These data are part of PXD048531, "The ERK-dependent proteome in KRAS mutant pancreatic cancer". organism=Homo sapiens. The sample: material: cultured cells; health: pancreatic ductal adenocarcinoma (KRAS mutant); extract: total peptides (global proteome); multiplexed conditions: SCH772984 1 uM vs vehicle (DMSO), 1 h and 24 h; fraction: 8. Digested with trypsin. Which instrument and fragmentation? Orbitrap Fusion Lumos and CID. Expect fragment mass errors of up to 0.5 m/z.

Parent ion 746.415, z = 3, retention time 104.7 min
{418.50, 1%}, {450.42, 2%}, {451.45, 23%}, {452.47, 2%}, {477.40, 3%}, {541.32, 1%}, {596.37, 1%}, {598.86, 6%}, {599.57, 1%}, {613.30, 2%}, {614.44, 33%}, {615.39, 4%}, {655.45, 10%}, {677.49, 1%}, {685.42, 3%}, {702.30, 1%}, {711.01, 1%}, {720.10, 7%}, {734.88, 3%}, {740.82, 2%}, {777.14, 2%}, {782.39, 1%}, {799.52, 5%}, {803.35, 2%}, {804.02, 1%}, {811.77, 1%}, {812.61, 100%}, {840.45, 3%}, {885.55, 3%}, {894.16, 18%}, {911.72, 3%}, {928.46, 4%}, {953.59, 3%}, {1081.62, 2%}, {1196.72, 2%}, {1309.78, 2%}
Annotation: y1 451.45; y1 isotope 452.47; b6²⁺ 477.40; b8²⁺ 598.86; y2 614.44; y2 isotope 615.39; b9²⁺ 655.45; b4 677.49; y3 685.42; b10²⁺ 720.10; y4 799.52; b12²⁺ 812.61; b5 840.45; b13²⁺ 894.16; y5 928.46; b6 953.59; b7 1081.62; b8 1196.72; b9 1309.78
Proposed sequence: [+304.2071]-ITSAYLQDIENAYK[+304.2071]
Reliability: 99%
Next best: none found
Molecular formula: C89[13C]14H163N19[15N]4O31
Explained intensity: 89%
Backbone bonds with an ion: 10 of 13
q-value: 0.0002
Protein match: NADH dehydrogenase [ubiquinone] 1 alpha subcomplex subunit 10, mitochondrial (NDUFA10, O95299)
Observed mass: 2236.223 Da